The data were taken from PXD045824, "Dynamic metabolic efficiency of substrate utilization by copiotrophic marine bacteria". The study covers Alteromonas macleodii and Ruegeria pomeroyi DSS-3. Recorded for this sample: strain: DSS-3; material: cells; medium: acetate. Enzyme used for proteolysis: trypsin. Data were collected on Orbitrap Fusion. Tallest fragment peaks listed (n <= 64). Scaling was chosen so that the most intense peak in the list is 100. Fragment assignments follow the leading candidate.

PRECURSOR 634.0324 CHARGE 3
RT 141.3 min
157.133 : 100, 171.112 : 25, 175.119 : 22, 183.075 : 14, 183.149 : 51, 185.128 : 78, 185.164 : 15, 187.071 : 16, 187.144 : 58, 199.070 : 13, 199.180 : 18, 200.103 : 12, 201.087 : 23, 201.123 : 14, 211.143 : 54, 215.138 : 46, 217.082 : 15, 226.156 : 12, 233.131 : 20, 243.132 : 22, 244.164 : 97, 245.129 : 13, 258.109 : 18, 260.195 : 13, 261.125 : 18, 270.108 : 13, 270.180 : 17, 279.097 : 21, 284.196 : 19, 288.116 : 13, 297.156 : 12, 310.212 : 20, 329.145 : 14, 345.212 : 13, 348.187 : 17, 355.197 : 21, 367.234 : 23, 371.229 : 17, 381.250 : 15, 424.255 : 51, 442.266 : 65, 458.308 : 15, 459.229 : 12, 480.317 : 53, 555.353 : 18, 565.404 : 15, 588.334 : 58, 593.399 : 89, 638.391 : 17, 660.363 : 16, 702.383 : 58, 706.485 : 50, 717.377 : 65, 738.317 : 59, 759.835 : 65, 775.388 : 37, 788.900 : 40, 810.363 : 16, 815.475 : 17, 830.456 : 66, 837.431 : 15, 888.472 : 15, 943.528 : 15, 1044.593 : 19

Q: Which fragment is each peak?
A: 183.149 = a2, 211.143 = b2, 226.156 = y2-H2O, 244.164 = y2, 270.180 = internal-IVG, 284.196 = internal-GLI, 310.212 = internal-PIV, 345.212 = y3, 367.234 = internal-PIVG, 424.255 = y4-H2O, 442.266 = y4, 459.229 = internal-M[+15.9949]IPT, 480.317 = b5, 555.353 = y5, 565.404 = a6, 593.399 = b6, 702.383 = y6, 706.485 = b7, 815.475 = y7

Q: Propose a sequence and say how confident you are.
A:
* LPIVGLIYDTIM[+15.9949]IPTPK [high, 98%]

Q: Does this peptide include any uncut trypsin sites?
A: No missed cleavages.

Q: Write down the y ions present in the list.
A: y2, y3, y4, y5, y6 and y7.

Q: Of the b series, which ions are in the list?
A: b2, b5, b6 and b7.

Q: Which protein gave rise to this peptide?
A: Cytochrome b (petB, Q5LX55, Ruegeria pomeroyi), residues 23 to 39.